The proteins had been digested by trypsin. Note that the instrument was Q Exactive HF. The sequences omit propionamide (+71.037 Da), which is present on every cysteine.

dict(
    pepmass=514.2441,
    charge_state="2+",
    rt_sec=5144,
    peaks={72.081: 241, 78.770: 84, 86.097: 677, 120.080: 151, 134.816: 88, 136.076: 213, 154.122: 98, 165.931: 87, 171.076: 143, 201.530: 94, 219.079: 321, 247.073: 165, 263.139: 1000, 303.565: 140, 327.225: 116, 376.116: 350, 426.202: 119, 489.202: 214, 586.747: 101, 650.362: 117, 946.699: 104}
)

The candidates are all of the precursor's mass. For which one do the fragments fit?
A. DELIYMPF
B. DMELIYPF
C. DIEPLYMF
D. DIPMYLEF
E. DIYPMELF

B
Looking at matched b and y ions, we get 1 for A, 5 for B, 0 for C, 0 for D and 0 for E.

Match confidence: confident, 99%
Peak annotations: 86.097 is imm. L/I | 120.080 is imm. F | 136.076 is imm. Y | 219.079 is a2+ | 247.073 is b2+ | 263.139 is y2+ | 376.116 is b3+ | 426.202 is y3+ | 489.202 is b4+